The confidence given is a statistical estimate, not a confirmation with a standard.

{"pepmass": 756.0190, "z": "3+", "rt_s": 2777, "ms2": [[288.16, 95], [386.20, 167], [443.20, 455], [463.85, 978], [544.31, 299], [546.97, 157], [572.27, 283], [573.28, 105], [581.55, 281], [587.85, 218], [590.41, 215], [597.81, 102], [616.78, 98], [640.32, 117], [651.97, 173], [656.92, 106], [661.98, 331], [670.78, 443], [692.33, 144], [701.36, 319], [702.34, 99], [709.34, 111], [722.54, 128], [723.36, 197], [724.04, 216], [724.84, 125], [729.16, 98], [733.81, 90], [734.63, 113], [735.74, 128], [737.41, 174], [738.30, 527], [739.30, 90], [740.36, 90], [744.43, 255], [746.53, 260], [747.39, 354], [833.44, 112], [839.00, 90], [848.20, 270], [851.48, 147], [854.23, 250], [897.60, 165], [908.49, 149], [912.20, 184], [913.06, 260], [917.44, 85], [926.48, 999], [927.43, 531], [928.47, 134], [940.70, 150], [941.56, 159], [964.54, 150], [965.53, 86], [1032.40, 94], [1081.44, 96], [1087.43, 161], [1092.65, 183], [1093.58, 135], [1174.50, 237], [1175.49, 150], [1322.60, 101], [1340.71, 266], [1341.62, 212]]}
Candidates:
1. ELAHSLAELQSC[Carbamidomethyl]PQ[Deamidated]EEGPGGR 0.90
Modified residues: carbamidomethylation on C12 and deamidation on Q14; Calculated monoisotopic mass: 2265.0332 Da; Precursor error: +0.9 ppm; Bonds covered: 11 of 20; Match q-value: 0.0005; Source protein: Smoothelin (Smtn, Q921U8); Position in protein: 397-417; Taxon: Mus musculus; Measured neutral mass: 2265.035 Da; Stretches of unproven order: E1-H4, S5-A7, P13-Q14, P18-R21
Annotation: y(9) = 927.43 | y(5) = 443.20 | b(12)++ = 670.78 | y(7) = 701.36 | y(10)++ = 544.31 | y(6) = 572.27 | b(11)-H2O++ = 581.55 | b(15)++ = 848.20 | y(11) = 1174.50 | y(11)++ = 587.85 | b(11)++ = 590.41 | b(10) = 1092.65 | y(12)++ or y(18)+++ = 651.97 | y(4) = 386.20 | y(10) = 1087.43 | b(10)++ = 546.97 | y(11) 13C = 1175.49 | b(9) = 964.54 | y(17)++ = 908.49 | b(8) = 851.48 | b(10) 13C = 1093.58 | y(9) 13C = 928.47 | b(7) = 722.54 | b(8)-H2O = 833.44 | y(6) 13C = 573.28 | y(7) 13C = 702.34 | b(15)-H2O++ = 839.00 | b(9) 13C = 965.53

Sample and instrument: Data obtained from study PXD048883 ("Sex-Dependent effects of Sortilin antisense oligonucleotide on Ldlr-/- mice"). Species: Mus musculus. Sample details: material: aortic arch; genotype: Ldlr knockout; medium: high-fat diet; time: 15 weeks of treatment; treatment: control antisense oligonucleotide (ASO-CT). Protease for the digest: trypsin. Run on Orbitrap Fusion Lumos, fragmented with CID. MS2 resolution: low (0.5 m/z tolerance).